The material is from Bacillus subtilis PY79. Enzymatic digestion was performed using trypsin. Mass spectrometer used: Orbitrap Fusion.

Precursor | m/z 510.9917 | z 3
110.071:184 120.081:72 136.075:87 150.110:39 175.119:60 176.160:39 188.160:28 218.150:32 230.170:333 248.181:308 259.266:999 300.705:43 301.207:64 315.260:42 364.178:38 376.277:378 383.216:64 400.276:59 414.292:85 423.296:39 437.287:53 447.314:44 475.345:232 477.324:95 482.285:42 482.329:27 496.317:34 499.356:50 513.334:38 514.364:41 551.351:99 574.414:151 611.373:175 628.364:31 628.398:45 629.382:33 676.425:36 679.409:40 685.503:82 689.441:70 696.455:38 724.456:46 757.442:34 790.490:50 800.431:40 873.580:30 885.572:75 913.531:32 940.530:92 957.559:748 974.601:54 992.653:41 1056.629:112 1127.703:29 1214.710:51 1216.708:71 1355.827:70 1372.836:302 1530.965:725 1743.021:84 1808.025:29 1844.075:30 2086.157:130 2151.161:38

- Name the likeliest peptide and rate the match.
  [TMT6plex]-LREITDVVK[TMT6plex]
Estimated confidence: secure

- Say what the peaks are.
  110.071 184 ?
120.081 72 ?
136.075 87 ?
150.110 39 ?
175.119 60 ?
176.160 39 ?
188.160 28 ?
218.150 32 ?
230.170 333 cleaved tag
248.181 308 ?
259.266 999 ?
300.705 43 ?
301.207 64 ?
315.260 42 a1
364.178 38 ?
376.277 378 y1
383.216 64 ?
400.276 59 ?
414.292 85 ?
423.296 39 ?
437.287 53 ?
447.314 44 ?
475.345 232 y2
477.324 95 ?
482.285 42 ?
482.329 27 b2-NH3
496.317 34 ?
499.356 50 b2
513.334 38 ?
514.364 41 ?
551.351 99 ?
574.414 151 y3
611.373 175 b3-NH3
628.364 31 ?
628.398 45 b3
629.382 33 ?
676.425 36 ?
679.409 40 ?
685.503 82 ?
689.441 70 y4
696.455 38 ?
724.456 46 b4-NH3
757.442 34 ?
790.490 50 y5
800.431 40 ?
873.580 30 ?
885.572 75 ?
913.531 32 ?
940.530 92 b6-NH3
957.559 748 b6
974.601 54 ?
992.653 41 ?
1056.629 112 b7
1127.703 29 ?
1214.710 51 ?
1216.708 71 ?
1355.827 70 ?
1372.836 302 ?
1530.965 725 prec
1743.021 84 ?
1808.025 29 ?
1844.075 30 ?
2086.157 130 ?
2151.161 38 ?

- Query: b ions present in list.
  b2, b3, b6 and b7.

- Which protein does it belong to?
  Transaldolase (tal, P19669), residues 44 to 52.